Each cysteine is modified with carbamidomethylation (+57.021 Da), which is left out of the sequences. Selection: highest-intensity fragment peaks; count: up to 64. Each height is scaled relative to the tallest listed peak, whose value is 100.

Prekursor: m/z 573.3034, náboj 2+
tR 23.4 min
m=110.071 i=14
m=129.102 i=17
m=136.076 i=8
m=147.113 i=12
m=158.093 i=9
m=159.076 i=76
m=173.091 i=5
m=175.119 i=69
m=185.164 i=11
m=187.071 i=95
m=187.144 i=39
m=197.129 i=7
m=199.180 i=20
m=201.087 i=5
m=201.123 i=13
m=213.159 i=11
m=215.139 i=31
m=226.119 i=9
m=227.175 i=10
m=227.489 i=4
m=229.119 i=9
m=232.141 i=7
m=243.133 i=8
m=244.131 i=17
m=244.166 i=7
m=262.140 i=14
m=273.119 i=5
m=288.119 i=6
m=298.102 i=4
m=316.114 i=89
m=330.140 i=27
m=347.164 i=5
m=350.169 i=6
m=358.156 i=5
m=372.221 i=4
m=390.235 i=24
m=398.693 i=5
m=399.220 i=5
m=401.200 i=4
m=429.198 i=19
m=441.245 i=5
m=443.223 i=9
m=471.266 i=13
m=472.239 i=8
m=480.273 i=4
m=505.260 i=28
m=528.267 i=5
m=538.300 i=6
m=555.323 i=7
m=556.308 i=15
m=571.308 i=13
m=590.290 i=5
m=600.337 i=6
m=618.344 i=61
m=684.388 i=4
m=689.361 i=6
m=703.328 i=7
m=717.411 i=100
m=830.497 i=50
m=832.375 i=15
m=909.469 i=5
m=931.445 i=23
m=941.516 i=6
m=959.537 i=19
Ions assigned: y1 +K = 147.113, y2 +D = 262.140, y3 +K = 390.235, y4 +D = 505.260, y5 +L = 618.344, y6 +V = 717.411, y7 +I = 830.497, y8 +E = 959.537, y8^2 = 480.273, b2 +DA = 187.071, b3 +E = 316.114, b4 +I = 429.198, b5 +V = 528.267, y1-H2O = 129.102, y2-H2O = 244.131, y3-H2O = 372.221, y5-H2O = 600.337, y8-H2O^2 = 471.266, b3-H2O = 298.102, a2 = 159.076, a3 = 288.119, a4 = 401.200, AE-CO internal = 173.091, IV-CO internal = 185.164, AE internal = 201.087, LD-CO internal = 201.123, IV internal = 213.159, EI-CO internal = 215.139, LD internal = 229.119, EI internal = 243.133, LDKD internal = 472.239
Assignment: DAEIVLDKDK - firm, 99%
Modifications: none | Monoisotopic mass: 1144.5976 Da | Precursor mass error: -4.6 ppm | Bond coverage: 8 of 9 | Protein match: BPI fold containing family A, member 2C (BSP30C, Q0PH99) | Protein's organism: Bos taurus | Precursor neutral mass: 1144.592 Da | Residues the ladder does not order: D1-A2

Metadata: The origin of the sample is Bos taurus. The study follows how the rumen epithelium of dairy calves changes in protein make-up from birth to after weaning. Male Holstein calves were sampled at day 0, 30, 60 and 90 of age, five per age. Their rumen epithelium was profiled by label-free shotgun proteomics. Experimental condition: strain: Holstein; material: rumen epithelium. Proteolysis: trypsin. Instrument: Q Exactive HF; fragmentation: HCD.